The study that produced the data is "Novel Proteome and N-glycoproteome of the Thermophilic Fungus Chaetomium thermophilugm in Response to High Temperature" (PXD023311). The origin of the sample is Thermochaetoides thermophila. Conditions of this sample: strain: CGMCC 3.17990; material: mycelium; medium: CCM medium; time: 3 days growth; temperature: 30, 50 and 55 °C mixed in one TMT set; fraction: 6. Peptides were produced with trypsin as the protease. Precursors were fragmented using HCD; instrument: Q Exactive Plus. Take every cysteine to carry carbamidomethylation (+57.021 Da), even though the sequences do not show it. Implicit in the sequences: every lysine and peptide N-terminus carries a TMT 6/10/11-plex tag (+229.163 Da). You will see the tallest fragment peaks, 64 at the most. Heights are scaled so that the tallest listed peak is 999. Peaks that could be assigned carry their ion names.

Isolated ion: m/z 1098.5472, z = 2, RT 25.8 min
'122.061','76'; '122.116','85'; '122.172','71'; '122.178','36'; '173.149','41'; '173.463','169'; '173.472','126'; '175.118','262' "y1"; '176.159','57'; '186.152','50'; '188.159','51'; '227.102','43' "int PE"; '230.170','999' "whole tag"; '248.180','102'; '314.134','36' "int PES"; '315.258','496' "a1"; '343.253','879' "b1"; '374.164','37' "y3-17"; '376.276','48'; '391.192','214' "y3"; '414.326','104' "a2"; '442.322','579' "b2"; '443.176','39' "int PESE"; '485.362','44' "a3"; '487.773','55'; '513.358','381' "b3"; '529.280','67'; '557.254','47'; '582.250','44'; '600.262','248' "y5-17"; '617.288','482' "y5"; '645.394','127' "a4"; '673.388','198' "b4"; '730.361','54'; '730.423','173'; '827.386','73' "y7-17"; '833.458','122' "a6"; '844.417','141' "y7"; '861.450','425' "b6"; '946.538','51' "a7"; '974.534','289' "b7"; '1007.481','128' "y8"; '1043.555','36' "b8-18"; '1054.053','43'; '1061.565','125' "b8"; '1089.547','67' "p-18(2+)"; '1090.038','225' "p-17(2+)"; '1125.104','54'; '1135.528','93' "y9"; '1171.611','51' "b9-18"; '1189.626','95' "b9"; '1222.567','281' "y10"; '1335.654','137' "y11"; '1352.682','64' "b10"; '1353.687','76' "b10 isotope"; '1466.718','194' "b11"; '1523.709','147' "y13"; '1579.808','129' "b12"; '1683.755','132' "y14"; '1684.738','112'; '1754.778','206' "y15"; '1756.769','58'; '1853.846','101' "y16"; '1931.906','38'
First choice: IVACGMISQYNLPESER (confident, 99%)
Mods: only the fixed ones
Formula: C91[13C]4H155N24[15N]O30S2
Calculated mass: 2195.0918 Da
Error: -5.4 ppm
From protein: Dehydrogenase FUB6 (CTHT_0049510, G0SBA4)
Residues: 259-275
Taxon: Chaetomium thermophilum
Observed mass: 2195.080 Da
Order not fixed by the main ion series: G5-M6, P13-E14, S15-E16